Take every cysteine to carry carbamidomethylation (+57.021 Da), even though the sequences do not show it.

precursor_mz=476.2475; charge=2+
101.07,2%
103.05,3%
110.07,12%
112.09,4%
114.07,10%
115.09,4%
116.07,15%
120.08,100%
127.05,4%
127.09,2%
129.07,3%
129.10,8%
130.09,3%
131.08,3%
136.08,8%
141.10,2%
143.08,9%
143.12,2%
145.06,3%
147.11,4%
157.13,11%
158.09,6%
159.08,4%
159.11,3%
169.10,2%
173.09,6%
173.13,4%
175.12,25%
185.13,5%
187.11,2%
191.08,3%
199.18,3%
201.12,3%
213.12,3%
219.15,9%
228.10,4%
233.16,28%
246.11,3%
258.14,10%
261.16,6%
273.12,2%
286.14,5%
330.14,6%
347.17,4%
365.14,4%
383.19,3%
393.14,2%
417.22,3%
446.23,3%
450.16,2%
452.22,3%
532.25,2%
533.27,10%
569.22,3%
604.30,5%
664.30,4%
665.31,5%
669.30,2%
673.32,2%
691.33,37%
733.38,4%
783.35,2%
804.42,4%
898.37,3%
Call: FLSASVGDR (99%)
Elemental formula: C41H66N12O14
Calculated mass: 950.4821 Da
Share of listed intensity explained: 61%
Bond coverage: 7 of 8
Peptide ends: one end was not made by the enzyme
Ions assigned:
112.09: immonium R-NH3
120.08: immonium F
131.08: internal-SA-CO
158.09: y1-NH3
159.08: internal-SA
159.11: internal-SV-CO
169.10: internal-SV-H2O
173.13: internal-LS-CO
175.12: y1
187.11: internal-SV
201.12: internal-LS
228.10: internal-SAS-H2O
233.16: a2
246.11: internal-SAS
258.14: internal-ASV
261.16: b2
273.12: y2-NH3
330.14: y3-NH3
347.17: y3
446.23: y4
533.27: y5
604.30: y6
673.32: y7-H2O
691.33: y7
804.42: y8

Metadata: Source organism: Rattus norvegicus. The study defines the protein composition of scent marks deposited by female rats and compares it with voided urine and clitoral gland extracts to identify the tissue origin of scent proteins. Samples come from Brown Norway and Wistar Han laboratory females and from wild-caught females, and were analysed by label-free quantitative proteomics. Recorded for this sample: method: nanoLC-MS/MS, data-dependent acquisition, label-free. Protease for the digest: trypsin.